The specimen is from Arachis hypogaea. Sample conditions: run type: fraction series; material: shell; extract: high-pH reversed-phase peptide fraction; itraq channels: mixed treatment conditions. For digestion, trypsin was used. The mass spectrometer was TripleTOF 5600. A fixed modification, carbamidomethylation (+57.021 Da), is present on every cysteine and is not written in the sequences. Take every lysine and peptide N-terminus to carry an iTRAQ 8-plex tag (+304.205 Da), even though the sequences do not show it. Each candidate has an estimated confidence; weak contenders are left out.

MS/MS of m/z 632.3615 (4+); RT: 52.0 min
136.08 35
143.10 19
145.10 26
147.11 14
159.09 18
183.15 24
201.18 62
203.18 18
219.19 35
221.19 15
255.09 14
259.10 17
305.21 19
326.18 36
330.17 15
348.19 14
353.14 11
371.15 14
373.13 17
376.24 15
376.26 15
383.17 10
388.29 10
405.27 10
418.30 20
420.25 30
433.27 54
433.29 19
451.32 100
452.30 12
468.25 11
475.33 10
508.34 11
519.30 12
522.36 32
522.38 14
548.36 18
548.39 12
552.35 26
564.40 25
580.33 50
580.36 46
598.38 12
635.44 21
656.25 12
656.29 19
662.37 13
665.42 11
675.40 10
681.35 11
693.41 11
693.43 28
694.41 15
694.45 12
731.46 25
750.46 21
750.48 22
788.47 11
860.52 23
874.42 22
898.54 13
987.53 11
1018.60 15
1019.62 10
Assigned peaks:
451.32: y(1)
522.36: y(2)
635.44: y(3)
750.46: y(4)
433.27: b(1)
580.33: b(2)
693.43: b(3)
1018.60: b(6)
662.37: y(9)-NH3^2+
405.27: a(1)
552.35: a(2)
665.42: a(3)
371.15: int(DPAS)
305.21: whole tag
Best match: QFLPIDPASDQLFDLAK (confidence 0.99)
Mods: only the fixed ones | Calculated mass: 2525.3991 Da | Precursor mass error: +7.0 ppm | Intensity explained: 31% | Bonds covered: 8 of 16 | Observed mass: 2525.417 Da